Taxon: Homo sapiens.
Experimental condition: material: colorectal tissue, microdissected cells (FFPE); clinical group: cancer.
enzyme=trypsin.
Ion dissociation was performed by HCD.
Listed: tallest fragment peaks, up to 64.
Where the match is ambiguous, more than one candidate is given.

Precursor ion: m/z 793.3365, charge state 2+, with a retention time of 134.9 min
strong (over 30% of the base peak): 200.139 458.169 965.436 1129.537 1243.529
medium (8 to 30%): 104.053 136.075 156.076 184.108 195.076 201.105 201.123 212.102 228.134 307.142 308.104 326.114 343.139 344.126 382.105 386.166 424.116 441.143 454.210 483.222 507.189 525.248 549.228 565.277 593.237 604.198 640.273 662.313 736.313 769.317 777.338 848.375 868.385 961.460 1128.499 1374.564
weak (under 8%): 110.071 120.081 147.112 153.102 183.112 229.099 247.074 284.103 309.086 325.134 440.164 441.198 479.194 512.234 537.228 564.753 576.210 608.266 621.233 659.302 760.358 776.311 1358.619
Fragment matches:
- 104.053: immonium M
- 120.081: immonium F
- 136.075: immonium Y
- 147.112: y1
- 184.108: a2
- 195.076: b2-17
- 201.105: int. PM-28
- 212.102: b2
- 229.099: int. PM
- 247.074: int. MD
- 307.142: y2
- 308.104: int. FC[Carbamidomethyl]
- 325.134: b3-18
- 326.114: b3-17
- 343.139: b3
- 344.126: int. PMD
- 441.143: b4-17
- 441.198: int. PVED
- 454.210: y3
- 458.169: b4
- 483.222: y8^2
- 507.189: int. PMDY
- 512.234: int. PVEDA
- 525.248: y4
- 564.753: y9^2
- 593.237: a5
- 621.233: b5
- 640.273: y5
- 659.302: int. PVEDAF
- 736.313: y12^2
- 769.317: y6
- 868.385: y7
- 965.436: y8
- 1128.499: y9
- 1243.529: y10
- 1374.564: y11
Peptide: NPMDYPVEDAFC[Carbamidomethyl]K (99%)
Chemical formula: C69H100N16O23S2
Monoisotopic mass: 1584.6589 Da
Explained intensity: 64%
Bonds covered: 12 of 12
Species: Homo sapiens
Residues the ladder does not order: none
Apparently also in the isolation window: NIDNPALADIYTEH (2+, m/z 793.38): y1 156.076, b2 228.134, y3 386.166, y4 549.228, y5 662.313, y6 777.338, y7 848.375, y8 961.460, y12 1358.619